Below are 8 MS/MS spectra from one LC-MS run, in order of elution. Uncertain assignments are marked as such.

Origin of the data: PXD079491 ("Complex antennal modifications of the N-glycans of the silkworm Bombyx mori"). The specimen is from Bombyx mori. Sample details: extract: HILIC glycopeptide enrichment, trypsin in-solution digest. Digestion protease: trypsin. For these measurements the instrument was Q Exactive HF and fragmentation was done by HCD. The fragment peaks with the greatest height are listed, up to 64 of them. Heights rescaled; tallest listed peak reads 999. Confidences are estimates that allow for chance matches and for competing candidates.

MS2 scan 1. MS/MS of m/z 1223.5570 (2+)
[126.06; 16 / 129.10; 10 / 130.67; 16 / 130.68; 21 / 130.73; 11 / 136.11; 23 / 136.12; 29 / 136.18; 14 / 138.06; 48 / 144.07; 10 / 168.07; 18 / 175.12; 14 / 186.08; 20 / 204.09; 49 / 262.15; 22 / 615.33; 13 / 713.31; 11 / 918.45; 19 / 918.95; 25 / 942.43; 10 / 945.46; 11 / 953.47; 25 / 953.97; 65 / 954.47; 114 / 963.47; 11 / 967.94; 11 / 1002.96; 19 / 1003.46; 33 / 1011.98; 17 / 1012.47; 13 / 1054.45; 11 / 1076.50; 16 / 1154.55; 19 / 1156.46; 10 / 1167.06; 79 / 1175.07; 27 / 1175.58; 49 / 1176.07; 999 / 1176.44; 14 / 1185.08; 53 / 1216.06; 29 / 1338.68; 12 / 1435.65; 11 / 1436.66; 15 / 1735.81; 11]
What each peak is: 175.12 [y1], 262.15 [y2], 713.31 [y5], 1012.47 [b10], 945.46 [b20++], 615.33 [y5-H3PO4]
Peptide call: AKEDAPAEEAPAAAAPAGDRQS[Phospho]SR - weak, 50% or AKEDAPAEEAPAAAAPAGDRQSS[Phospho]R - very weak, 5%

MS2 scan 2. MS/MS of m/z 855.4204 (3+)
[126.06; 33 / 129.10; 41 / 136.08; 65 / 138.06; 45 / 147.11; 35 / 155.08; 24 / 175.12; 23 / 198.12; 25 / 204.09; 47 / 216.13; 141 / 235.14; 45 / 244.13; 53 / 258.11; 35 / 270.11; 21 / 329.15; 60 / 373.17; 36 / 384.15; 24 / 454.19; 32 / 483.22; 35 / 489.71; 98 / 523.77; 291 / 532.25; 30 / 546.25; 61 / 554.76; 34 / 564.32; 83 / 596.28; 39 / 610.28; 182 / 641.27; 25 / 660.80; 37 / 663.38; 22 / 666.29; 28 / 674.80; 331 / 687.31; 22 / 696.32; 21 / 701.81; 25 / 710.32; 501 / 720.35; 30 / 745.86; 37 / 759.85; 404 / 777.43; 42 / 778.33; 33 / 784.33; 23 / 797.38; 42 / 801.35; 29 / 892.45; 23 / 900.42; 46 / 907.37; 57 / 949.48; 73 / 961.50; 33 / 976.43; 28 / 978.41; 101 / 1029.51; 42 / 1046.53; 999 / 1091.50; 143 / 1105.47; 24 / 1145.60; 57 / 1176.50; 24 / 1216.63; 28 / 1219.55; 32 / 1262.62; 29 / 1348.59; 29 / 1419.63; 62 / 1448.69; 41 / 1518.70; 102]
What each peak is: 147.11 [y1], 564.32 [y5], 663.38 [y6], 777.43 [y7], 892.45 [y8], 949.48 [y9], 1046.53 [y10], 523.77 [y10++], 1145.60 [y11], 1216.63 [y12], 244.13 [b2], 373.17 [b3], 641.27 [b5], 778.33 [b6], 907.37 [b7], 454.19 [b7++], 978.41 [b8], 489.71 [b8++], 1091.50 [b9], 546.25 [b9++], 1219.55 [b10], 610.28 [b10++], 1348.59 [b11], 674.80 [b11++], 1419.63 [b12], 710.32 [b12++], 1518.70 [b13], 759.85 [b13++], 129.10 [y1-H2O], 1029.51 [y10-NH3], 666.29 [b11-NH3++], 701.81 [b12-NH3++], 216.13 [a2], 155.08 [int(PG)], 258.11 [int(QE)], 270.11 [int(PGD)], 329.15 [int(QEA)], 384.15 [int(PGDN)], 483.22 [int(PGDNV)]
Peptide call: [Carbamidomethyl]-SVEMHHEALQEAVPGDNVGFNVK - moderate, 70%

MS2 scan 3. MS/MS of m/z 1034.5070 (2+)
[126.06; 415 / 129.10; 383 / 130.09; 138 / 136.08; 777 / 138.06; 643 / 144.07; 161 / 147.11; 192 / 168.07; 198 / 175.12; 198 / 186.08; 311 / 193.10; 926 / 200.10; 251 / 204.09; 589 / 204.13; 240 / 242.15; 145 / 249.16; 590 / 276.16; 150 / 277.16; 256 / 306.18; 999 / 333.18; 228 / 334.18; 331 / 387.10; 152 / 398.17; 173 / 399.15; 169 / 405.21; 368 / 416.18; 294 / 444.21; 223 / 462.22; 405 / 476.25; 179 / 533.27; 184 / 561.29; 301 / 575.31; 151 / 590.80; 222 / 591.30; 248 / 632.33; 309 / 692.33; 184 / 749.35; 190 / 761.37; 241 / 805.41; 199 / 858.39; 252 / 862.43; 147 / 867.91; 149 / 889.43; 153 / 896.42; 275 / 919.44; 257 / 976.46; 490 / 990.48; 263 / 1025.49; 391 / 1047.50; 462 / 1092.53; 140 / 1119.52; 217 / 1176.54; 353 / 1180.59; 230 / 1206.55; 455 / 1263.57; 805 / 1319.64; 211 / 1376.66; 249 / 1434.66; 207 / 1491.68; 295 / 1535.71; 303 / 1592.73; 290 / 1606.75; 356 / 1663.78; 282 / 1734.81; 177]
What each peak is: 147.11 [y1], 333.18 [y2], 462.22 [y3], 561.29 [y4], 632.33 [y5], 761.37 [y6], 889.43 [y7], 976.46 [y8], 1047.50 [y9], 1176.54 [y10], 1263.57 [y11], 1376.66 [y12], 1491.68 [y13], 1592.73 [y14], 1663.78 [y15], 896.42 [y16++], 277.16 [b2], 405.21 [b3], 476.25 [b4], 692.33 [b6], 805.41 [b7], 1092.53 [b10], 1606.75 [b15], 129.10 [y1-H2O], 130.09 [y1-NH3], 444.21 [y3-H2O], 249.16 [a2], 1025.49 [parent-H2O++], 200.10 [int(QA)], 242.15 [int(IQ)], 416.18 [int(QATD)], 136.08 [imm Y]
Peptide call: YIQATDLSEASQEAVEE[Carbamidomethyl]K - weak, 40% or YIQATDLSEASQEAVE[Carbamidomethyl]EK - very weak, 35%

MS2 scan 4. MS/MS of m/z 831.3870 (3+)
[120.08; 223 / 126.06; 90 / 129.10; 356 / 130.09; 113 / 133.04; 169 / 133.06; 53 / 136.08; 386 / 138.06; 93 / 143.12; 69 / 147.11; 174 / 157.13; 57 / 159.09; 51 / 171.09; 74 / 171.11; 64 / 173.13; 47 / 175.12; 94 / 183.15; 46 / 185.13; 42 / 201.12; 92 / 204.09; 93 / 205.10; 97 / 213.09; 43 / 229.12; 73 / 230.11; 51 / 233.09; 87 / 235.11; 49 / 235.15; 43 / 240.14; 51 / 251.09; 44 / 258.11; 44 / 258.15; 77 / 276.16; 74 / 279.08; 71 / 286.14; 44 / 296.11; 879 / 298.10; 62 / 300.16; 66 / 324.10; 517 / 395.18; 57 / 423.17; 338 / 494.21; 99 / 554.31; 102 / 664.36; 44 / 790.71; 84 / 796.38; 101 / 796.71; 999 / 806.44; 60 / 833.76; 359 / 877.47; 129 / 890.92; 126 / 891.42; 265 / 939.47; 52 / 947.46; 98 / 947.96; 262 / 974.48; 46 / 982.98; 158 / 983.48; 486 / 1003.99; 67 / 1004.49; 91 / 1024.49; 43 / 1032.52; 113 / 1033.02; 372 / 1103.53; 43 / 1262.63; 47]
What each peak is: 147.11 [y1], 276.16 [y2], 664.36 [y6], 877.47 [y9], 324.10 [b2], 423.17 [b3], 494.21 [b4], 129.10 [y1-H2O], 130.09 [y1-NH3], 258.15 [y2-H2O], 133.04 [a1], 296.11 [a2], 395.18 [a3], 230.11 [int(AAS)], 300.16 [int(ALD)], 120.08 [imm F], 136.08 [imm Y]
Peptide call: C[Carbamidomethyl]YVALDFEQEMQTAAASTSLEK - strong, 90%
Theoretical neutral mass: 2491.1247 Da; Intensity explained: 40%; Residues the ladder does not order: C1-Y2, L5-T13, S17-L20

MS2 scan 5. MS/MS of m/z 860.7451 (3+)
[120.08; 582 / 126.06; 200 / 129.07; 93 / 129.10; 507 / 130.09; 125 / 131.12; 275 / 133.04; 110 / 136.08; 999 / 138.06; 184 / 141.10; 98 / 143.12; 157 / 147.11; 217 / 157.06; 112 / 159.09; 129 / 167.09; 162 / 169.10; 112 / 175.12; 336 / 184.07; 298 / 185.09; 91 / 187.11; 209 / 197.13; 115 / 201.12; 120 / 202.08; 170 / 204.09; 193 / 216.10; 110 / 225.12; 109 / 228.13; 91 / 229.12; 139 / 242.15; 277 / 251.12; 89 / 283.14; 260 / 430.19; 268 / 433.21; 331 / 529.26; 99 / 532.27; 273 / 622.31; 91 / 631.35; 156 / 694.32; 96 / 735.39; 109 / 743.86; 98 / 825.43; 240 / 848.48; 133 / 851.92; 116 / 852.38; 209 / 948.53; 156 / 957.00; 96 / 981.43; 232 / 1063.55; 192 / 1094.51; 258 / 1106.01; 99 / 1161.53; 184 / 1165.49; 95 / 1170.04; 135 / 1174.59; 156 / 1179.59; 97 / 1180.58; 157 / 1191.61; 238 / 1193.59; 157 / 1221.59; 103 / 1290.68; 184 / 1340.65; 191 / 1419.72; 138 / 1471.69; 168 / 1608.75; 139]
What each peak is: 175.12 [y1], 852.38 [y6], 981.43 [y7], 1094.51 [y8], 1193.59 [y9], 1340.65 [y10], 1471.69 [y11], 1608.75 [y12], 1106.01 [y16++], 1170.04 [y17++], 242.15 [b2], 694.32 [b10++], 743.86 [b11++], 1161.53 [y17-NH3++], 225.12 [b2-NH3], 120.08 [imm F], 136.08 [imm Y]
Peptide call: LQQFFNH[Carbamidomethyl]HMFVLEQEEYQR - weak, 60% or LQQFFNHH[Carbamidomethyl]MFVLEQEEYQR - very weak, 10%

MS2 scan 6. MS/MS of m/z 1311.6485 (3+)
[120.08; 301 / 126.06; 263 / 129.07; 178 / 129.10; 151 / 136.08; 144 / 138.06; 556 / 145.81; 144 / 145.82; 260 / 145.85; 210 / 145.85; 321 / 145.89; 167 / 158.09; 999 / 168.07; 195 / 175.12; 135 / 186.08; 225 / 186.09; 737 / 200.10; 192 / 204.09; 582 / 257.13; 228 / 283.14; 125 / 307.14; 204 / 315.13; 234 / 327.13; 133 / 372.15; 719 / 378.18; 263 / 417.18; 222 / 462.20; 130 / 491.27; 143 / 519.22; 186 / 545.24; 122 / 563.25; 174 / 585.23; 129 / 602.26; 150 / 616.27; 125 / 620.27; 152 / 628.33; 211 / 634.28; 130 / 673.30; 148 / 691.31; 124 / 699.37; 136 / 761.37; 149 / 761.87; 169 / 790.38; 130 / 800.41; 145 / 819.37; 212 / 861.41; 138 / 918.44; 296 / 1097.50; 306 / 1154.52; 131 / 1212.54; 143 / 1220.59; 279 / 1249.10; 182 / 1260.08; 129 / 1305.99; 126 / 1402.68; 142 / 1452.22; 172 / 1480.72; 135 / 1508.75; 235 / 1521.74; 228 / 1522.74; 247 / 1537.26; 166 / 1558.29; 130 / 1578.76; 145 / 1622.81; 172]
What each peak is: 307.14 [y2], 378.18 [y3], 491.27 [y4], 628.33 [y5], 699.37 [y6], 800.41 [y7], 1097.50 [y9], 1212.54 [y10], 1521.74 [y13], 761.37 [y13++], 186.09 [b2], 257.13 [b3], 372.15 [b4], 519.22 [b5], 620.27 [b6], 691.31 [b7], 819.37 [b8], 918.44 [b9], 129.10 [y1-H2O], 602.26 [b6-H2O], 673.30 [b7-H2O], 158.09 [a2], 1305.99 [parent-NH3+++], 200.10 [int(AQ)], 283.14 [int(PGQ)], 120.08 [imm F], 136.08 [imm Y], 761.87 [y13++ isotope], 1522.74 [y13 isotope]
Peptide call: [Carbamidomethyl]-GAADFTAQVIVLNHPGQISNGYTPVLDC[Carbamidomethyl]HTAHIAC[Carbamidomethyl]K - weak, 40%

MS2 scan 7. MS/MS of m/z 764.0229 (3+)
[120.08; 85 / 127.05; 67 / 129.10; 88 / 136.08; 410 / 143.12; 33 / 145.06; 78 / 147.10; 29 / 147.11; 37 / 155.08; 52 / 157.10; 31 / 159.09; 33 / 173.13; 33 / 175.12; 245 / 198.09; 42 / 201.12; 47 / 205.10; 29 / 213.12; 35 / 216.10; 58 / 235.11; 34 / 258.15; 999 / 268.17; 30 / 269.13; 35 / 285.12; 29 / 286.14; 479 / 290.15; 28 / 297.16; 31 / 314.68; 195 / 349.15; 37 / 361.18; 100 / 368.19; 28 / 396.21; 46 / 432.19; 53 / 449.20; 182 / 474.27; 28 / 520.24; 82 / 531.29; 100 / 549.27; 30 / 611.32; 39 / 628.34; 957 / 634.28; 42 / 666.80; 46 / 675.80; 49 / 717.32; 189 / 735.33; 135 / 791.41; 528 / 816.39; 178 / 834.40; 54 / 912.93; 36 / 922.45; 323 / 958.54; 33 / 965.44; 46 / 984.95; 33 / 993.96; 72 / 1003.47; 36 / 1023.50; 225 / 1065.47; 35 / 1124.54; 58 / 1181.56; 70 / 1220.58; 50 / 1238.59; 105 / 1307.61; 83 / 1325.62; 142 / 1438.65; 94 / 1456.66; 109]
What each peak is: 175.12 [y1], 290.15 [y2], 361.18 [y3], 474.27 [y4], 531.29 [y5], 628.34 [y6], 314.68 [y6++], 791.41 [y7], 396.21 [y7++], 922.45 [y8], 1023.50 [y9], 1124.54 [y10], 1181.56 [y11], 1238.59 [y12], 1325.62 [y13], 1456.66 [y14], 286.14 [b2], 449.20 [b3], 520.24 [b4], 634.28 [b5], 735.33 [b6], 834.40 [b7], 965.44 [b8], 611.32 [y6-NH3], 1220.58 [y12-H2O], 1307.61 [y13-H2O], 1438.65 [y14-H2O], 993.96 [y19-H2O++], 717.32 [b6-H2O], 816.39 [b7-H2O], 145.06 [a1], 258.15 [a2], 155.08 [int(PG)], 173.13 [int(TV-CO)], 198.09 [int(NT-H2O)], 201.12 [int(TV)], 216.10 [int(NT)], 235.11 [int(YA)], 268.17 [int(PGI)], 349.15 [int(YAN)], 136.08 [imm Y]
Peptide call: [Carbamidomethyl]-DLYANTVMSGGTTMYPGIADR - moderate, 70%

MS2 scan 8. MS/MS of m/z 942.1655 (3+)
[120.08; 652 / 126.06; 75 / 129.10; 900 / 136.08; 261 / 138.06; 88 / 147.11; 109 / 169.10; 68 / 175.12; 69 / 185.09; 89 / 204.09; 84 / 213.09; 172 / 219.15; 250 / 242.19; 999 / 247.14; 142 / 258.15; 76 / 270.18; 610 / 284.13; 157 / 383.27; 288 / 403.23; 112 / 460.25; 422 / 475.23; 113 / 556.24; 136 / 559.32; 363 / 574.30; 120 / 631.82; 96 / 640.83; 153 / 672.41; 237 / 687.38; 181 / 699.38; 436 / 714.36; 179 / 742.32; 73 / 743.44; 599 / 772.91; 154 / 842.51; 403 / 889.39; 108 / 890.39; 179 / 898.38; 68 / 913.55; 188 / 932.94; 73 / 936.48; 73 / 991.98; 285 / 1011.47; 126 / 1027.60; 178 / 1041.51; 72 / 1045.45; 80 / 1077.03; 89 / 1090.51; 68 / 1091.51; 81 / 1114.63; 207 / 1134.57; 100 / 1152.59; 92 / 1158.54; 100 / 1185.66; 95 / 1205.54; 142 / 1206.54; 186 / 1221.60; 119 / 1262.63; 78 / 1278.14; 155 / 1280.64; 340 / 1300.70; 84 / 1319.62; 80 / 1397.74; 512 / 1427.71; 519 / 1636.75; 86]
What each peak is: 147.11 [y1], 403.23 [y4], 460.25 [y5], 559.32 [y6], 672.41 [y7], 743.44 [y8], 842.51 [y9], 913.55 [y10], 1027.60 [y11], 1114.63 [y12], 1185.66 [y13], 1300.70 [y14], 1397.74 [y15], 699.38 [y15++], 772.91 [y16++], 1221.60 [y24++], 1278.14 [y25++], 270.18 [b2], 383.27 [b3], 1152.59 [b10], 1280.64 [b11], 640.83 [b11++], 1427.71 [b12], 714.36 [b12++], 991.98 [b18++], 1041.51 [b19++], 1077.03 [b20++], 258.15 [y2-NH3], 1134.57 [b10-H2O], 1262.63 [b11-H2O], 631.82 [b11-H2O++], 129.10 [a1], 242.19 [a2], 936.48 [parent-NH3+++], 185.09 [int(PD-CO)], 213.09 [int(PD)], 284.13 [int(PDA)], 556.24 [int(PDASNA)], 120.08 [imm F]
Peptide call: [Carbamidomethyl]-VIIWGNHSSTQFPDASNAVAIVGGAQK - very weak, 35%